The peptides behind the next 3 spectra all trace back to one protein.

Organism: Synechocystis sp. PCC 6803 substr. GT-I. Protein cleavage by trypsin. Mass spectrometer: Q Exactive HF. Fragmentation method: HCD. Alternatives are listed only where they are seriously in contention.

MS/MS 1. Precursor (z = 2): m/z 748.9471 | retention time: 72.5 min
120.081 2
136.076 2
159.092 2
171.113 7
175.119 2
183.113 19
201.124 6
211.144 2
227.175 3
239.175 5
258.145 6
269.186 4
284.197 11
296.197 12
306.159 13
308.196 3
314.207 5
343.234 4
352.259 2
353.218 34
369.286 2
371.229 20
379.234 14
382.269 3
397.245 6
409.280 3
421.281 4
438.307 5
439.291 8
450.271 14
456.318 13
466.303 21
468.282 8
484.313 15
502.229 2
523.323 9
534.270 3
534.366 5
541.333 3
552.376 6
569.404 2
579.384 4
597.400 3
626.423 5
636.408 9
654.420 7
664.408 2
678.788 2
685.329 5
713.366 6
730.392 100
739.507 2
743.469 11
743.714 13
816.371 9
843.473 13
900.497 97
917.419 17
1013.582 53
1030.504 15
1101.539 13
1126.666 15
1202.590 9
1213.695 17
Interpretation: LGLSLLGIPVLDRM, probability 99%
Peaks accounted for:
120.081 2 ?
136.076 2 ?
159.092 2 ?
171.113 7 b2
175.119 2 ?
183.113 19 int(LS-H2O)
201.124 6 int(LS)
211.144 2 int(IP)
227.175 3 int(LL)
239.175 5 ?
258.145 6 int(GLS)
269.186 4 ?
284.197 11 b3
296.197 12 int(LSL-H2O)
306.159 13 y2
308.196 3 ?
314.207 5 int(LSL)
343.234 4 a4
352.259 2 ?
353.218 34 b4-H2O
369.286 2 ?
371.229 20 b4
379.234 14 ?
382.269 3 ?
397.245 6 ?
409.280 3 ?
421.281 4 ?
438.307 5 ?
439.291 8 ?
450.271 14 ?
456.318 13 a5
466.303 21 b5-H2O
468.282 8 ?
484.313 15 b5
502.229 2 ?
523.323 9 ?
534.270 3 y4
534.366 5 ?
541.333 3 ?
552.376 6 ?
569.404 2 a6
579.384 4 b6-H2O
597.400 3 b6
626.423 5 a7
636.408 9 b7-H2O
654.420 7 b7
664.408 2 ?
678.788 2 ?
685.329 5 ?
713.366 6 y6-NH3
730.392 100 y6
739.507 2 ?
743.469 11 ?
743.714 13 ?
816.371 9 ?
843.473 13 y7
900.497 97 y8
917.419 17 ?
1013.582 53 y9
1030.504 15 ?
1101.539 13 ?
1126.666 15 y10
1202.590 9 ?
1213.695 17 y11

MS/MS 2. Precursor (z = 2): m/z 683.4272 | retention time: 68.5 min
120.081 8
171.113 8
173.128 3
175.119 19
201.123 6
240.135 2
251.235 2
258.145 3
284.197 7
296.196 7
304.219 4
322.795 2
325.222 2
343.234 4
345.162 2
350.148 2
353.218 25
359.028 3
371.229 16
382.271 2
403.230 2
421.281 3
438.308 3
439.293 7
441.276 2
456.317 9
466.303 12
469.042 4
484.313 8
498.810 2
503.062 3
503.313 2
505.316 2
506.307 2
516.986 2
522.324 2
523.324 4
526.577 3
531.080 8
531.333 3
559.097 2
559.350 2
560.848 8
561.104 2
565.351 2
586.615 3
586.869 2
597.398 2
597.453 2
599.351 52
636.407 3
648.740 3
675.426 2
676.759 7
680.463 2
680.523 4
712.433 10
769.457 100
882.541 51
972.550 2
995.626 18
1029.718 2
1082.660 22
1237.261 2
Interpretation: LGLSLLGIPVLDR, probability 99%
Peaks accounted for:
120.081 8 ?
171.113 8 b2
173.128 3 int(LS-CO)
175.119 19 y1
201.123 6 int(LS)
240.135 2 int(GLS-H2O)
251.235 2 ?
258.145 3 int(GLS)
284.197 7 b3
296.196 7 ?
304.219 4 ?
322.795 2 ?
325.222 2 ?
343.234 4 a4
345.162 2 ?
350.148 2 ?
353.218 25 b4-H2O
359.028 3 ?
371.229 16 b4
382.271 2 ?
403.230 2 y3
421.281 3 ?
438.308 3 ?
439.293 7 ?
441.276 2 ?
456.317 9 a5
466.303 12 b5-H2O
469.042 4 ?
484.313 8 b5
498.810 2 ?
503.062 3 ?
503.313 2 ?
505.316 2 ?
506.307 2 ?
516.986 2 ?
522.324 2 ?
523.324 4 ?
526.577 3 ?
531.080 8 ?
531.333 3 ?
559.097 2 ?
559.350 2 ?
560.848 8 ?
561.104 2 ?
565.351 2 ?
586.615 3 ?
586.869 2 ?
597.398 2 b6
597.453 2 ?
599.351 52 y5
636.407 3 b7-H2O
648.740 3 ?
675.426 2 ?
676.759 7 ?
680.463 2 ?
680.523 4 ?
712.433 10 y6
769.457 100 y7
882.541 51 y8
972.550 2 ?
995.626 18 y9
1029.718 2 ?
1082.660 22 y10
1237.261 2 ?

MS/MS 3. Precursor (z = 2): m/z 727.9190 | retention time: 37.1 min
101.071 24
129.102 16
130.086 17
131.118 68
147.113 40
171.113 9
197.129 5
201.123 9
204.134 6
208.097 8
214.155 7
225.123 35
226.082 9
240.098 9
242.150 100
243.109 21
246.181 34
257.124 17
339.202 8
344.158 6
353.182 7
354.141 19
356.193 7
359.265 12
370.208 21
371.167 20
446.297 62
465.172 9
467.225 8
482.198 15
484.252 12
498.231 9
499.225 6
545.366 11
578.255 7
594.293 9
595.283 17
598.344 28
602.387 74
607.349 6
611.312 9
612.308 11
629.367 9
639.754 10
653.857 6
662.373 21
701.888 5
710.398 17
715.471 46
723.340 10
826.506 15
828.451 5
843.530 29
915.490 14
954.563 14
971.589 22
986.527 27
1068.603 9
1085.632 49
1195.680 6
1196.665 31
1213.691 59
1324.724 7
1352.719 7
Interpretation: LQQNQQLGVSLVK, probability 99%
Peaks accounted for:
101.071 24 Imm-Q
129.102 16 y1-H2O
130.086 17 y1-NH3
131.118 68 ?
147.113 40 y1
171.113 9 int(LG)
197.129 5 ?
201.123 9 int(SL)
204.134 6 ?
208.097 8 ?
214.155 7 a2
225.123 35 b2-NH3
226.082 9 ?
240.098 9 ?
242.150 100 b2
243.109 21 int(QN)
246.181 34 y2
257.124 17 int(QQ)
339.202 8 ?
344.158 6 ?
353.182 7 b3-NH3
354.141 19 ?
356.193 7 ?
359.265 12 y3
370.208 21 b3
371.167 20 int(QQN)
446.297 62 y4
465.172 9 ?
467.225 8 b4-NH3
482.198 15 ?
484.252 12 b4
498.231 9 ?
499.225 6 int(QQNQ)
545.366 11 y5
578.255 7 ?
594.293 9 b5-H2O
595.283 17 b5-NH3
598.344 28 y11-H2O(2+)
602.387 74 y6
607.349 6 y11(2+)
611.312 9 ?
612.308 11 b5
629.367 9 ?
639.754 10 ?
653.857 6 ?
662.373 21 y12-H2O(2+)
701.888 5 ?
710.398 17 ?
715.471 46 y7
723.340 10 b6-NH3
826.506 15 y8-NH3
828.451 5 ?
843.530 29 y8
915.490 14 ?
954.563 14 y9-NH3
971.589 22 y9
986.527 27 ?
1068.603 9 y10-NH3
1085.632 49 y10
1195.680 6 y11-H2O
1196.665 31 y11-NH3
1213.691 59 y11
1324.724 7 y12-NH3
1352.719 7 ?

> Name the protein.
Arginine--tRNA ligase (argS, Q55486).

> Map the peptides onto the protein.
LQQNQQLGVSLVK (102-114), LGLSLLGIPVLDR (571-583), LGLSLLGIPVLDRM (571-584).

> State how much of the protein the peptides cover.
They cover 27 of 584 residues (5%).